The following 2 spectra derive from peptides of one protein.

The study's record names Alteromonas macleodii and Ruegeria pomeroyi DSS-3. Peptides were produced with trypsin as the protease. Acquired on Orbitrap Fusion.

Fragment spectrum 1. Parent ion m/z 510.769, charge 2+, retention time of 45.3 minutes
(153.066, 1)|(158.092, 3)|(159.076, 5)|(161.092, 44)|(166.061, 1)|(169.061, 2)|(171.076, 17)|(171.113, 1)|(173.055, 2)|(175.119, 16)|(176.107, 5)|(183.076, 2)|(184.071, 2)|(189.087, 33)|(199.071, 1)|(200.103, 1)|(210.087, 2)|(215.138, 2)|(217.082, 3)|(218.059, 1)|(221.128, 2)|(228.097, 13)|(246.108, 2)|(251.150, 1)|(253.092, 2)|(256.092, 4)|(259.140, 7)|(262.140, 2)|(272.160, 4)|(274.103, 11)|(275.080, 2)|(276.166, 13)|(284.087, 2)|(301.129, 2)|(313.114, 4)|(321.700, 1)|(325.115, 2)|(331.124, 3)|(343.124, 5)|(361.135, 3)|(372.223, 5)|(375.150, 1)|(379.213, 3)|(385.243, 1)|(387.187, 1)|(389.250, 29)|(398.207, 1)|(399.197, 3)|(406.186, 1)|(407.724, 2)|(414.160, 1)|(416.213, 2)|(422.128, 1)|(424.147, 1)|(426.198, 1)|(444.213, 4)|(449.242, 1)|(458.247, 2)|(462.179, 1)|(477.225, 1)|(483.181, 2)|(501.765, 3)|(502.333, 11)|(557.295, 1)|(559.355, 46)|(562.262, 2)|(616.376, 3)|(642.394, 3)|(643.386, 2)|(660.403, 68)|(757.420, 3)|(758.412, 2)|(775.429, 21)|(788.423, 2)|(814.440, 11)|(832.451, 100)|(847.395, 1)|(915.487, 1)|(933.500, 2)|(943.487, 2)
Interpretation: STGDTGIITR
Posterior probability: 99%
Fragment matches: y1 at 175.12, y2 at 276.17, y3 at 389.25, y4 at 502.33, y5 at 559.36, y6 at 660.40, y7 at 775.43, y8 at 832.45, y9 at 933.50, b2 at 189.09, b3 at 246.11, b4 at 361.14, b5 at 462.18, y1-NH3 at 158.09, y2-NH3 at 259.14, y3-NH3 at 372.22, y6-H2O at 642.39, y6-H2O²⁺ at 321.70, y7-H2O at 757.42, y7-H2O²⁺ at 379.21, y8-H2O at 814.44, y8-H2O²⁺ at 407.72, y9-H2O at 915.49, y9-H2O²⁺ at 458.25, b2-H2O at 171.08, b3-H2O at 228.10, b4-H2O at 343.12, a2 at 161.09, precursor-H2O²⁺ at 501.77, int(TG) at 159.08, int(GI) at 171.11, int(GD) at 173.06, int(DT-H2O) at 199.07, int(IT) at 215.14, int(DT) at 217.08, int(TGD-H2O) at 256.09, int(TGI) at 272.16, int(TGD) at 274.10, int(GDTG) at 331.12, int(TGDT) at 375.15, int(TGII) at 385.24, int(DTGI) at 387.19

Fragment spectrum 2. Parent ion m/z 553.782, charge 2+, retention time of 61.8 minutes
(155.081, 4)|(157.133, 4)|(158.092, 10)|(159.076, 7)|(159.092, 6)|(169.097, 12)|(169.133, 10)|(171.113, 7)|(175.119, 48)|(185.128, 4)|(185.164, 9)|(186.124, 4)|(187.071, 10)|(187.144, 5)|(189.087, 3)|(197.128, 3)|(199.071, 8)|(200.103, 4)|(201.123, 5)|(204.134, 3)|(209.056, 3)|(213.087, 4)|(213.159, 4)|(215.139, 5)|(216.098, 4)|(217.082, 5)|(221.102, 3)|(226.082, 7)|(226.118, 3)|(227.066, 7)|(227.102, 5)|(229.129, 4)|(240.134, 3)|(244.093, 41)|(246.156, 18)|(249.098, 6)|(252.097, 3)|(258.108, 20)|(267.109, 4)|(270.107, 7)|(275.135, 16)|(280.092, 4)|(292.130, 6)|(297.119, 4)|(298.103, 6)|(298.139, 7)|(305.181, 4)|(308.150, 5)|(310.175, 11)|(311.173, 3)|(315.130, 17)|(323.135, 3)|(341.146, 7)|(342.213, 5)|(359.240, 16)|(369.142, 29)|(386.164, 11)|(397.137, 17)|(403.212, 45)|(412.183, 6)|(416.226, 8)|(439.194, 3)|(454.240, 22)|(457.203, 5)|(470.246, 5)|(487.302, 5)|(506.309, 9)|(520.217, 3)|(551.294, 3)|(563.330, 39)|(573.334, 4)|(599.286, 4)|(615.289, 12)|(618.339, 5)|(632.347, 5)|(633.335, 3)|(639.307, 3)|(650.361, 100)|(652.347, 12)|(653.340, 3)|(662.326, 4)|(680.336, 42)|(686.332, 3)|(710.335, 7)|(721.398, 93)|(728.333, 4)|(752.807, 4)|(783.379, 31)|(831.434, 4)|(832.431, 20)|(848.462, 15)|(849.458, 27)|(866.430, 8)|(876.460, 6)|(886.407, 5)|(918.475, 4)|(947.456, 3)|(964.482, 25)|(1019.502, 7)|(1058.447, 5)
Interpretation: AADQASGFLAR
Posterior probability: 99%
Fragment matches: y1 at 175.12, y2 at 246.16, y3 at 359.24, y4 at 506.31, y5 at 563.33, y6 at 650.36, y7 at 721.40, y8 at 849.46, y9 at 964.48, b3 at 258.11, b4 at 386.16, b5 at 457.20, y1-NH3 at 158.09, y2-NH3 at 229.13, y3-NH3 at 342.21, y6-H2O at 632.35, y6-NH3 at 633.34, y8-NH3 at 832.43, y8-H2O²⁺ at 416.23, y9-NH3 at 947.46, b4-NH3 at 369.14, b5-H2O at 439.19, int(LA-CO) at 157.13, int(AS) at 159.08, int(LA) at 185.13, int(AD) at 187.07, int(QA) at 200.10, int(ASG) at 216.10, int(DQ) at 244.09, int(SGF) at 292.13, int(ADQ) at 315.13

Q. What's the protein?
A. DUF4139 domain-containing protein (SPO3713, Q5LM51, Ruegeria pomeroyi).

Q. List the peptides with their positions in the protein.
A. AADQASGFLAR (145-155), STGDTGIITR (458-467).

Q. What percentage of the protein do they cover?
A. Sequence coverage: 21/554 residues, 4%.